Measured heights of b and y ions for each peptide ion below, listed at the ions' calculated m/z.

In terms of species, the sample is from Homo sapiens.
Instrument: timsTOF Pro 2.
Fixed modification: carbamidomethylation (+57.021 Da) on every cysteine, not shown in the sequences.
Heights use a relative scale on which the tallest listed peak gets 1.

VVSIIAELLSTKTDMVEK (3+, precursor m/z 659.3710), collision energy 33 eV
506.2643 0.30 = y(4); 519.7604 1.00 = y(9)(2+); 621.2913 0.17 = y(5)
732.8843 0.20 = y(13)(2+); 889.4844 0.49 = y(16)(2+); 951.4816 0.17 = y(8)
1151.5977 0.09 = y(10); 1264.6818 0.42 = y(11); 1393.7244 0.27 = y(12)

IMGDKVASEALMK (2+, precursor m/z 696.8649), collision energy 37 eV
245.1318 0.30 = b(2); 302.1533 0.15 = b(3); 391.2374 0.22 = y(3)
417.1802 1.00 = b(4); 462.2745 0.93 = y(4); 545.2752 0.71 = b(5)
591.3171 0.97 = y(5); 644.3436 0.63 = b(6); 678.3491 0.38 = y(6)
715.3807 0.37 = b(7); 749.3862 0.88 = y(7); 848.4546 0.27 = y(8)
931.4553 0.58 = b(9); 976.5496 0.62 = y(9); 1002.4924 0.18 = b(10)
1115.5765 0.79 = b(11); 1148.5980 0.56 = y(11); 1246.6171 0.67 = b(12)

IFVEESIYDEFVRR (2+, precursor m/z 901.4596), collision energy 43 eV
261.1598 0.71 = b(2); 489.2708 0.89 = b(4); 577.3569 0.16 = y(4)
618.3134 0.32 = b(5); 705.3454 0.13 = b(6); 706.3995 1.00 = y(5)
821.4265 0.13 = y(6); 981.4928 0.15 = b(8); 984.4897 0.16 = y(7)
1096.5198 0.27 = b(9); 1184.6058 0.35 = y(9); 1313.6484 0.44 = y(10)
1442.6910 0.15 = y(11); 1627.8003 0.17 = b(13)

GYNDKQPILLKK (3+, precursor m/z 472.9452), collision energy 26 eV
275.2078 1.00 = y(2); 356.2600 0.33 = y(6)(2+); 388.2918 0.43 = y(3)
450.1619 0.07 = b(4); 501.3759 0.48 = y(4); 541.8502 0.13 = y(9)(2+)
578.2569 0.25 = b(5); 598.8717 0.24 = y(10)(2+); 706.3155 0.40 = b(6)
711.5127 0.15 = y(6); 803.3682 0.06 = b(7); 839.5713 0.28 = y(7)
967.6663 0.31 = y(8)

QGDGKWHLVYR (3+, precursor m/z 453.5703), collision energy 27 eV
338.1823 0.43 = y(2); 344.2005 0.48 = y(5)(2+); 437.2401 0.24 = y(6)(2+)
437.2507 0.77 = y(3); 501.2876 0.31 = y(7)(2+); 529.7983 0.20 = y(8)(2+)
550.3348 1.00 = y(4); 615.8226 0.31 = y(10)(2+); 687.3937 0.31 = y(5)
873.4730 0.17 = y(6)

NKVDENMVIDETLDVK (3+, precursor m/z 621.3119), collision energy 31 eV
246.1812 0.58 = y(2); 342.2136 0.57 = b(3); 361.2082 0.71 = y(3)
457.2405 0.45 = b(4); 474.2922 0.70 = y(4); 575.3399 0.60 = y(5)
586.2831 0.39 = b(5); 644.2979 0.45 = b(11)(2+); 700.3260 0.43 = b(6)
704.3825 0.42 = y(6); 819.4094 0.62 = y(7); 831.3665 0.70 = b(7)
930.4349 0.46 = b(8); 932.4935 1.00 = y(8); 1043.5190 0.54 = b(9)
1616.7472 0.23 = b(14)

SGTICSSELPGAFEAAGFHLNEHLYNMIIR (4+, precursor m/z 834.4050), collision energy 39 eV
246.1084 0.12 = b(3); 359.1925 0.24 = b(4); 401.2871 0.38 = y(3)
646.3705 0.53 = y(5); 651.8348 0.29 = y(10)(2+); 693.2872 0.22 = b(7)
708.3768 0.62 = y(11)(2+); 776.9063 0.65 = y(12)(2+); 822.3298 0.19 = b(8)
850.4405 0.39 = y(13)(2+); 878.9512 0.51 = y(14)(2+); 914.4698 0.30 = y(15)(2+)
922.5179 0.66 = y(7); 935.4139 0.11 = b(9); 949.9883 0.11 = y(16)(2+)
1014.5096 0.89 = y(17)(2+); 1059.5768 0.32 = y(8); 1088.0438 0.51 = y(18)(2+)
1089.4882 0.58 = b(11); 1123.5624 0.31 = y(19)(2+); 1152.0731 0.21 = y(20)(2+)
1188.6194 0.52 = y(9); 1200.5995 0.40 = y(21)(2+); 1302.6624 0.24 = y(10)
1307.5936 0.31 = b(13); 1408.6948 1.00 = y(25)(2+); 1415.7463 0.12 = y(11)
1552.8053 0.27 = y(12)

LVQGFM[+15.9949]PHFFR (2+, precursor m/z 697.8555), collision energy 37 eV
322.1874 0.11 = y(2); 341.2183 0.41 = b(3); 398.2398 0.35 = b(4)
469.2558 0.43 = y(3); 545.3082 0.11 = b(5); 606.3147 0.23 = y(4)
692.3436 0.74 = b(6); 703.3674 0.96 = y(5); 850.4028 0.25 = y(6)
926.4553 0.28 = b(8); 997.4713 1.00 = y(7); 1054.4927 0.27 = y(8)
1073.5237 0.30 = b(9); 1182.5513 0.40 = y(9)

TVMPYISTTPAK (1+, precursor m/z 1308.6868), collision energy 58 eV
315.2027 0.51 = y(3); 416.2504 0.52 = y(4); 429.2166 0.48 = b(4)
517.2980 0.43 = y(5); 592.2800 0.36 = b(5); 604.3301 0.73 = y(6)
705.3640 1.00 = b(6); 717.4141 0.71 = y(7); 792.3961 0.21 = b(7)
893.4437 0.32 = b(8); 977.5302 0.56 = y(9); 994.4914 0.92 = b(9)
1108.5707 0.56 = y(10); 1162.5813 0.51 = b(11)

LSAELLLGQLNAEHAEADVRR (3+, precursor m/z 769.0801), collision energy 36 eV
401.2031 0.93 = b(4); 514.2871 0.10 = b(5); 616.3525 0.37 = y(5)
627.3712 0.63 = b(6); 740.4553 0.62 = b(7); 754.8818 0.34 = y(13)(2+)
783.3926 0.60 = y(14)(2+); 839.9346 0.37 = y(15)(2+); 896.4766 0.35 = y(16)(2+)
953.0187 0.11 = y(17)(2+); 953.4911 1.00 = y(8); 1017.5400 0.71 = y(18)(2+)

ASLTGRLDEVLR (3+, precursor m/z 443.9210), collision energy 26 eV
479.2774 0.85 = y(8)(2+); 529.8013 0.55 = y(9)(2+); 586.3307 0.69 = b(6)
586.3433 0.66 = y(10)(2+); 629.8593 1.00 = y(11)(2+); 631.3409 0.34 = y(5)
744.4250 0.32 = y(6)

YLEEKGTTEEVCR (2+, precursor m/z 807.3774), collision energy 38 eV
277.1547 0.36 = b(2); 406.1973 0.71 = b(3); 434.2180 0.11 = y(3)
535.2399 0.61 = b(4); 563.2606 0.54 = y(4); 663.3348 0.23 = b(5)
720.3563 0.12 = b(6); 793.3509 0.41 = y(6); 821.4040 0.26 = b(7)
894.3986 0.26 = y(7); 951.4200 1.00 = y(8); 1079.5150 0.67 = y(9)
1208.5576 0.25 = y(10); 1337.6002 0.15 = y(11)

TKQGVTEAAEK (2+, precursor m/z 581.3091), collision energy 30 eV
276.1554 1.00 = y(2); 347.1925 0.83 = y(3); 358.2085 0.74 = b(3)
547.2722 0.34 = y(5); 615.3461 0.18 = b(6); 804.4098 0.66 = y(8)
932.4683 0.35 = y(9)